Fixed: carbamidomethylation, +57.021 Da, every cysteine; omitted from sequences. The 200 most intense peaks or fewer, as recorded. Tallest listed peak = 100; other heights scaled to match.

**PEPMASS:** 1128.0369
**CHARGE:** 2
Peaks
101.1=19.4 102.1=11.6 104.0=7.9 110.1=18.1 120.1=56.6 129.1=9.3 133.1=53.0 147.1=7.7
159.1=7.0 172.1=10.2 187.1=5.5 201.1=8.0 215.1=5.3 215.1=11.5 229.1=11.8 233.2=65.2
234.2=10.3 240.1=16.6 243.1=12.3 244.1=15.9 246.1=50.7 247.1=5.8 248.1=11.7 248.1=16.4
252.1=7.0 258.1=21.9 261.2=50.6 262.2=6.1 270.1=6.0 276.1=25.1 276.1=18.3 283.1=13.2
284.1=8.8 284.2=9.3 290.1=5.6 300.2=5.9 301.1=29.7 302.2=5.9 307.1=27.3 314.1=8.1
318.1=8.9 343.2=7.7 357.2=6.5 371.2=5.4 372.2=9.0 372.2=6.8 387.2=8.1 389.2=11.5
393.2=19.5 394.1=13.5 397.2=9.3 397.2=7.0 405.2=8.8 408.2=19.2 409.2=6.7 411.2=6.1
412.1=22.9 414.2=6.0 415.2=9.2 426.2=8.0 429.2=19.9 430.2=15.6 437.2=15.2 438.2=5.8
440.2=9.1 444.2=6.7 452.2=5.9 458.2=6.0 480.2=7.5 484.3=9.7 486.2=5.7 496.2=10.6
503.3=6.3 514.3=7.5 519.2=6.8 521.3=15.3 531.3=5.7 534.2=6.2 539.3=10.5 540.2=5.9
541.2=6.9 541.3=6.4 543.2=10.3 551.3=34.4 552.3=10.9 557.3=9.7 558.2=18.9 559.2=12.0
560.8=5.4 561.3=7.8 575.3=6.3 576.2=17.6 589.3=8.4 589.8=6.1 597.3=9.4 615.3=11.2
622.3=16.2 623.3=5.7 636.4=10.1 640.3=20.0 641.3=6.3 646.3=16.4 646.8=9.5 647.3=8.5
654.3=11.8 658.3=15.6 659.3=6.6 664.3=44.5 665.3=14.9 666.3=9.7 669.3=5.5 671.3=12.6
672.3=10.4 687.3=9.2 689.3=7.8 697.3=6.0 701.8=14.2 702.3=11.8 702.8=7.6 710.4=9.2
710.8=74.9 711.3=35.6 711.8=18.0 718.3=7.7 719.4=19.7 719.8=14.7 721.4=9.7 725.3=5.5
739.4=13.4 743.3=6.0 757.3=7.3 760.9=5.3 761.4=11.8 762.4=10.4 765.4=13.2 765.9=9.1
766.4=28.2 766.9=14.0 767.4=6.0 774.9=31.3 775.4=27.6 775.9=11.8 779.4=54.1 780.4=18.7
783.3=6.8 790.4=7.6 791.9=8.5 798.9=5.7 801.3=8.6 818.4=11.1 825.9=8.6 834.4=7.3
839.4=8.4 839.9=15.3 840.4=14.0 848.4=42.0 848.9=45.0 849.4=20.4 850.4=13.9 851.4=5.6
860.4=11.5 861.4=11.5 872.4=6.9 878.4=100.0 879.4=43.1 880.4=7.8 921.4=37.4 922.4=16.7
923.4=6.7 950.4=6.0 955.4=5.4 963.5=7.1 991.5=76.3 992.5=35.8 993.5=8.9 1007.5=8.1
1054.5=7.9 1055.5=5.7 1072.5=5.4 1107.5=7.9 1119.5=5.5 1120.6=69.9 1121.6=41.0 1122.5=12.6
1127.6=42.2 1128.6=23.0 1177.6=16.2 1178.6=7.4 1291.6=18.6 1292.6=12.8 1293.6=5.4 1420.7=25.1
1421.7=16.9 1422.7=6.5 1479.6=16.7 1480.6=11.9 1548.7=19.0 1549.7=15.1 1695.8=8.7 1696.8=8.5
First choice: KM(ox)QNM(ox)NGLEGQLLLEPIT(ph)N [0.85]; alternatively KM(ox)QNM(ox)NGLEGQLLLEPT(ph)IN [0.10]
Modified residues: oxidation on M2, oxidation on M5 and phosphorylation on T18
Chemical formula: C91H156N25O35PS2
Error: +9.7 ppm
Peak identities (top candidate): 101.1 (a1), 133.1 (y1), 248.1 (a2), 258.1 (b2-H2O), 276.1 (b2), 314.1 (y2), 387.2 (b3-NH3), 426.2 (y4-H3PO4), 761.4 (b6-H2O), 766.4 (y6), 779.4 (b6), 780.4 (b6 iso1), 818.4 (b7-H2O), 861.4 (y7-H2O), 879.4 (y7), 880.4 (y7 iso1), 921.4 (a8), 992.5 (y8), 993.5 (y8 iso1), 1107.5 (a10), 1120.6 (y9), 1121.6 (y9 iso1), 1177.6 (y10), 1178.6 (y10 iso1)

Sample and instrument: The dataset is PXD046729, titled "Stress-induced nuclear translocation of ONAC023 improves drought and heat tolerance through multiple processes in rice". Sample organism: Oryza sativa. Sample details: strain: Zhonghua 11 (japonica); material: seedlings; extract: anti-FLAG immunoprecipitation, in-gel trypsin digest. Acquisition instrument: LTQ Orbitrap Velos. Fragments were measured at unit resolution, so match them within 0.5 m/z.